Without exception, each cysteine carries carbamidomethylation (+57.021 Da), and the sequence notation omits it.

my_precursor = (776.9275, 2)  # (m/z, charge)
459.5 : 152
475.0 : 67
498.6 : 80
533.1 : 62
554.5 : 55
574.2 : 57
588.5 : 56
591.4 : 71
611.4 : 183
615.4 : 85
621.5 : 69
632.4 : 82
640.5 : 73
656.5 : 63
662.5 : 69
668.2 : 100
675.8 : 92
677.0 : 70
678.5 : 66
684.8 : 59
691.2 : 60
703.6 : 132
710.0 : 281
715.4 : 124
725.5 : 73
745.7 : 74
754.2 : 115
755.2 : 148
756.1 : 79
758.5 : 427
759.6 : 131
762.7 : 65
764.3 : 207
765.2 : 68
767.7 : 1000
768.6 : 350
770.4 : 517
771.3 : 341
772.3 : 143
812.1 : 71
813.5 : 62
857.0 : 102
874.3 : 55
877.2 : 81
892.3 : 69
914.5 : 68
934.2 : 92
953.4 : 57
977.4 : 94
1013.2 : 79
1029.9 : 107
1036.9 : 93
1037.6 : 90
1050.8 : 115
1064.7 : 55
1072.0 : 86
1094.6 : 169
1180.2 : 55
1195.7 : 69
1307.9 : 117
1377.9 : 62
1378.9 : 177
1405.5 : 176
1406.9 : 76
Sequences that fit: {"AFQTLLTYVGNVAR": "90%"}
Modified residues: none
Error: -0.3 ppm
Matched intensity: 31%
Bond coverage: 6 of 13
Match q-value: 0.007
Precursor neutral mass: 1551.840 Da
Order not fixed by the main ion series: A1-F2, Q3-Y8, N11-V12
Interpreted peaks: 459.5 [y4], 615.4 [y6], 656.5 [b6-H2O], 668.2 [y12 2+], 758.5 [b7-NH3], 759.6 [b7-NH3 isotope], 767.7 [parent-H2O 2+], 1037.6 [b9], 1094.6 [b10], 1307.9 [b12], 1378.9 [b13]

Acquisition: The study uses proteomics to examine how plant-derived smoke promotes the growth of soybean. Conditions of this sample: organism: Glycine max (soybean). The digesting enzyme was trypsin. The instrument used was LTQ Orbitrap. Fragment tolerance: 0.5 m/z.